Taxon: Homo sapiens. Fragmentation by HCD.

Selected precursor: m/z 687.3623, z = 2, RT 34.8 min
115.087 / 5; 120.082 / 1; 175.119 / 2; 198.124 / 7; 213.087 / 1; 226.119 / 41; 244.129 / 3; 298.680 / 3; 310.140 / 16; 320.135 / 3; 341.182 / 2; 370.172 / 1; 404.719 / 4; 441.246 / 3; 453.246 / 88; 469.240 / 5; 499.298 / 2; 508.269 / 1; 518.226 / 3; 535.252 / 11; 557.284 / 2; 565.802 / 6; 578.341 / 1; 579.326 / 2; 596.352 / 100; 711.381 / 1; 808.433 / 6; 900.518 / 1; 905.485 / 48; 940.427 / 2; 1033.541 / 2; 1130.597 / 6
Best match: SGVPQPPDPPVQR
ID confidence: confident
Alternative assignments: none
Mods: none
Elemental formula: C60H96N18O19
Theoretical neutral mass: 1372.7099 Da
Backbone bonds with an ion: 8 of 12
Protein's organism: Homo sapiens
Order not fixed by the main ion series: S1-V3, P10-Q12
Matched peaks: 175.119: y1; 213.087: internal-PD; 226.119: b3-H2O; 244.129: b3; 310.140: internal-PPD; 341.182: b4; 404.719: y7++; 441.246: a5; 453.246: y8++; 469.240: b5; 499.298: y4; 508.269: y9-H2O++; 535.252: internal-PQPPD; 557.284: y10-NH3++; 565.802: y10++; 579.326: y5-NH3; 596.352: y5; 711.381: y6; 808.433: y7; 905.485: y8; 1033.541: y9; 1130.597: y10